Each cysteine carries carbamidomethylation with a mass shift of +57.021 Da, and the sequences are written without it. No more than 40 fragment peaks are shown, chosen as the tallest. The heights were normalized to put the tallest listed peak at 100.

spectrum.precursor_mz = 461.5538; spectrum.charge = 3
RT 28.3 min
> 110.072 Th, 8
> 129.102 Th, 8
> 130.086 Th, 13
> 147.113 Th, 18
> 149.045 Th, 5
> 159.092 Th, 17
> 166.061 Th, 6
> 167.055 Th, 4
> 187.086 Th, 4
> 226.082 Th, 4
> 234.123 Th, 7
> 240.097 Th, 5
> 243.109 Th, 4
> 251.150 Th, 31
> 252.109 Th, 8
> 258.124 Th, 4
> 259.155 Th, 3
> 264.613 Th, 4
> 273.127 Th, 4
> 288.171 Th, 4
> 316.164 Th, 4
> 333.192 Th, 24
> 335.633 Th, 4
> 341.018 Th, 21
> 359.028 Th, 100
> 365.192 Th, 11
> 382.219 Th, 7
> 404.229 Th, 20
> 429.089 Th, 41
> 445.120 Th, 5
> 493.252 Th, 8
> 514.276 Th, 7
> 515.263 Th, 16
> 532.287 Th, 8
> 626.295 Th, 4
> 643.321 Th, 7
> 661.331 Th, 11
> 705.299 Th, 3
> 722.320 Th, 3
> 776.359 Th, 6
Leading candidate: IHNQNN[Deamidated]EQAWK
Estimated confidence: good, 95%
Calculated mass: 1381.6375 Da
Precursor mass error: +1.5 ppm
Share of listed intensity explained: 51%
Bond coverage: 9 of 10
Protein: Holocytochrome c-type synthase (HCCS, P53701)
Position in protein: 153-163
Neutral mass: 1381.640 Da
Order taken from the database: I1-H2
Annotated peaks: 110.072 is H immonium, 129.102 is y1-H2O, 130.086 is y1-NH3, 147.113 is y1, 159.092 is W immonium, 243.109 is internal-NQ, 251.150 is b2, 252.109 is internal-HN, 258.124 is internal-AW, 316.164 is y2-NH3, 333.192 is y2, 365.192 is b3, 404.229 is y3, 493.252 is b4, 514.276 is y4-H2O, 515.263 is y4-NH3, 532.287 is y4, 643.321 is y5-H2O, 661.331 is y5, 705.299 is b6-NH3, 722.320 is b6, 776.359 is y6

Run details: Species of origin: Homo sapiens. Enzyme: trypsin. Fragmentation technique: HCD.